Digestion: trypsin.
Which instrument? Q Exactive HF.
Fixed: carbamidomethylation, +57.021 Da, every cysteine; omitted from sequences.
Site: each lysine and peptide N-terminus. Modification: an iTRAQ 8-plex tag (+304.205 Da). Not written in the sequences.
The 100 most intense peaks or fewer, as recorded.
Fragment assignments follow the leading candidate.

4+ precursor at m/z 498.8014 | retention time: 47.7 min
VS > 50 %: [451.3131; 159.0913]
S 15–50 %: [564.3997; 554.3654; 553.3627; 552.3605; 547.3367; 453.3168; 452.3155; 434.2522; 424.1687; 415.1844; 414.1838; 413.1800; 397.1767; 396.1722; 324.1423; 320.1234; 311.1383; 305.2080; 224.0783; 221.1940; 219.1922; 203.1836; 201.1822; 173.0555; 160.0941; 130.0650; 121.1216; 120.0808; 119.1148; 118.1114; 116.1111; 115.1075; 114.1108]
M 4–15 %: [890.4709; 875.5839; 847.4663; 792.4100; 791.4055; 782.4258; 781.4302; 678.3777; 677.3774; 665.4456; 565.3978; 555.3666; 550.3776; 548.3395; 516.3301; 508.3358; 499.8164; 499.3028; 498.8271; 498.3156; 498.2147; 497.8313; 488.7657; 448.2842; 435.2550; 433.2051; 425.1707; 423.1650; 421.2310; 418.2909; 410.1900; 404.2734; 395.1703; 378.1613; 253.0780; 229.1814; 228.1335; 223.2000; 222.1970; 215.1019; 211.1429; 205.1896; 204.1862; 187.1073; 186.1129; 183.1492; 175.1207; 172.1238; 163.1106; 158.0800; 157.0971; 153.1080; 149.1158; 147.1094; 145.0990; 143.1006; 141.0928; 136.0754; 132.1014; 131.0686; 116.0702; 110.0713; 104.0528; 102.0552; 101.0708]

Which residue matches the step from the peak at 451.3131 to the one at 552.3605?
The gap is 101.0474, which matches threonine (T), residue mass 101.0477.

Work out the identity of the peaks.
| m/z | ion |
|---|---|
| 101.0708 | imm(Q) |
| 102.0552 | imm(E) |
| 114.1108 | reporter |
| 115.1075 | reporter |
| 116.1111 | reporter |
| 118.1114 | reporter |
| 119.1148 | reporter |
| 121.1216 | reporter |
| 305.2080 | whole tag |
| 434.2522 | b1 |
| 435.2550 | b1+i |
| 451.3131 | y1 |
| 452.3155 | y1+i |
| 453.3168 | y1+2i |
| 547.3367 | b2 |
| 548.3395 | b2+i |
| 552.3605 | y2 |
| 665.4456 | y3 |
| 791.4055 | b4 |
| 792.4100 | b4+i |
| 875.5839 | y5 |
| 890.4709 | b5 |

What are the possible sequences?
1. ELEDVVQPIITK (99%)

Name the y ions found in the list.
y1, y2, y3 and y5.

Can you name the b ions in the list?
b1, b2, b4 and b5.